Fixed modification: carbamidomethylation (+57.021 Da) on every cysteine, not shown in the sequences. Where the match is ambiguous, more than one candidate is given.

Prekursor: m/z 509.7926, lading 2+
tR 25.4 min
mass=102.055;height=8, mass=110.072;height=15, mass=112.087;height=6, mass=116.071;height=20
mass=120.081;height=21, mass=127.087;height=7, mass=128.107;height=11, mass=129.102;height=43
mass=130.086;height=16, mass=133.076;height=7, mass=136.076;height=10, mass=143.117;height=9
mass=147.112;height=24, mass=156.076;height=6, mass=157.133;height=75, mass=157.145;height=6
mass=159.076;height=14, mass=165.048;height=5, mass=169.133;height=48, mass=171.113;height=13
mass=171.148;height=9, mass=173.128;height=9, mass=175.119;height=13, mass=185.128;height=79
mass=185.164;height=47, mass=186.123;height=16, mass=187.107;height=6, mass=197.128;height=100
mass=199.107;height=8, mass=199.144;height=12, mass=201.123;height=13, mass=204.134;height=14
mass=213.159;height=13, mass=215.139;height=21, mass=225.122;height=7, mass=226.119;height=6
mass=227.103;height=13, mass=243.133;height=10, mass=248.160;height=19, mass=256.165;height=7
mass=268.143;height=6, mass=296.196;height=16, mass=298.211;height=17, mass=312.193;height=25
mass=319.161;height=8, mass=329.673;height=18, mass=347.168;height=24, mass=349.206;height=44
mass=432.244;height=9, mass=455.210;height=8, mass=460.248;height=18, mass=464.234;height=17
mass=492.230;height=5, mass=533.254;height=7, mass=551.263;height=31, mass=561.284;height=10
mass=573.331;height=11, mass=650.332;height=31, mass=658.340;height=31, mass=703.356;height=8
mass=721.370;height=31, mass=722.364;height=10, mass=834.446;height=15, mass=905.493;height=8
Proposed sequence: LALAVSN(+0.98)TTK - 0.99
Formula: C44H79N11O16
Theoretical neutral mass: 1017.5706 Da
Precursor mass error: +0.0 ppm
Share of listed intensity explained: 39%
Bond coverage: 9 of 9
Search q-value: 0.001
Protein: Ribosomal eL28/Mak16 domain-containing protein (DASC09_021570, A0AAV5QJP6)
Protein positions: 92-101
Residues whose order the peaks leave open: none
Annotation:
129.102: y1-H2O
130.086: y1-NH3
147.112: y1
157.133: a2
185.128: b2
248.160: y2
256.165: ALA internal
298.211: b3
349.206: y3
464.234: y4
533.254: y5-H2O
551.263: y5
650.332: y6
703.356: y7-H2O
721.370: y7
834.446: y8
905.493: y9

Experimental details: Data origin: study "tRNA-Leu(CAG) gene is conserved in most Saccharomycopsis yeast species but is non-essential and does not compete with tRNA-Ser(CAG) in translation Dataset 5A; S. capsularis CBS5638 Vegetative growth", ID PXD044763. The sample comes from Saccharomycopsis capsularis. The sample: strain: CBS5638; material: cells; time: 3 days (vegetative growth); medium: YPD agar. The peptides result from digestion with trypsin. The fragmentation method was HCD, and the measurements were made on Q Exactive.